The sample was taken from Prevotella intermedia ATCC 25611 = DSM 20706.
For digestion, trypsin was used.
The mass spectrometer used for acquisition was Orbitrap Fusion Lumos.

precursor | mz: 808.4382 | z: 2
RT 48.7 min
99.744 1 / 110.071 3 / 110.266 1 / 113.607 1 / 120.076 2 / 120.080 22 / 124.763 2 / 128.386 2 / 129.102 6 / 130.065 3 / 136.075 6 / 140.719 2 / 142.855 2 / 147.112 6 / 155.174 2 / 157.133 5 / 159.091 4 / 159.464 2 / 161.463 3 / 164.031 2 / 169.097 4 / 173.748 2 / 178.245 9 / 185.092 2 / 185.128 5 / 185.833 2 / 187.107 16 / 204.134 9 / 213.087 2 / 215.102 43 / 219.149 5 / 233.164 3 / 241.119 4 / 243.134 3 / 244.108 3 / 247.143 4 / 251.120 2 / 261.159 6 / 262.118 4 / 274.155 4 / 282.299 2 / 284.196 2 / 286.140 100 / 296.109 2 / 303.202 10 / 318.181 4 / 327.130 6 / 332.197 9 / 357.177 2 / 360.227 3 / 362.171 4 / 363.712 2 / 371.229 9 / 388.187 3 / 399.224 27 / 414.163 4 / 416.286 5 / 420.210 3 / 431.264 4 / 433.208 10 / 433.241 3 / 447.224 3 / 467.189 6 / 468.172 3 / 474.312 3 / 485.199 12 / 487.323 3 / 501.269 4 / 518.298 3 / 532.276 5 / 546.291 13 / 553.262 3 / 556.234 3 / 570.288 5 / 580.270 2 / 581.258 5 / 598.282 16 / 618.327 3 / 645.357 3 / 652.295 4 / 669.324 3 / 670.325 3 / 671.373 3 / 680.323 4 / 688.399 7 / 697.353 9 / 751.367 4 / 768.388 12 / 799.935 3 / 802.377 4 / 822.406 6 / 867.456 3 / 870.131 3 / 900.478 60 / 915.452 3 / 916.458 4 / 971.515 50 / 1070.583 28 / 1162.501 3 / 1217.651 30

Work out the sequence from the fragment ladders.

Converting the precursor at m/z 808.4382 (2+) to neutral mass gives 1614.862 Da.

Starting from water plus a proton (19.018), the y series reads from the C-terminus:
y1 147.112: +128.094 = K
y2 204.134: +57.022 = G
y3 303.202: +99.068 = V
y4 416.286: +113.084 = L/I
y5 487.323: +71.037 = A
y7 688.399: +201.076 = possibly N + S (order not shown)
y9 900.478: +212.079 = possibly D + P (order not shown)
y10 971.515: +71.037 = A
y11 1070.583: +99.068 = V
y12 1217.651: +147.068 = F
Difference between MH+ and the last y ion: 398.22 = a gap of unknown composition

b ions, from the N-terminus, starting at a proton (1.007):
b2 215.102: +214.095 = possibly D + V (order not shown)
b3 286.140: +71.038 = A
b4 399.224: +113.084 = L/I
b5 546.291: +147.067 = F
b6 645.357: +99.066 = V

Reading, N- to C-terminus: {214.095}ALFVA{212.079}{201.076}ALVGK (unresolved stretches are given as masses). Each L may be isoleucine.

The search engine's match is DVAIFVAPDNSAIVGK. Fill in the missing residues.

Gap 214.095 -> DV (214.095)
Gap 212.079 -> PD (212.080)
Gap 201.076 -> NS (201.075)
Calculated mass 1614.862 Da; observed 1614.862 Da.

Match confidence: 99%
Explained peaks: {"147.11": "y1", "204.13": "y2", "303.20": "y3", "416.29": "y4", "487.32": "y5", "688.40": "y7", "900.48": "y9", "971.52": "y10", "1070.58": "y11", "1217.65": "y12", "215.10": "b2", "286.14": "b3", "399.22": "b4", "546.29": "b5", "645.36": "b6", "129.10": "y1-18", "671.37": "y7-17", "187.11": "a2", "371.23": "a4", "518.30": "a5", "157.13": "internal-AI-28", "169.10": "internal-AP", "185.09": "internal-PD-28", "185.13": "internal-AI", "213.09": "internal-PD", "219.15": "internal-FV-28", "233.16": "internal-IF-28", "247.14": "internal-FV", "261.16": "internal-IF", "284.20": "internal-VAI", "318.18": "internal-FVA", "327.13": "internal-PDN", "332.20": "internal-AIF", "360.23": "internal-IFV", "414.16": "internal-PDNS", "431.26": "internal-VAIF", "485.20": "internal-PDNSA", "598.28": "internal-PDNSAI", "120.08": "immonium F"}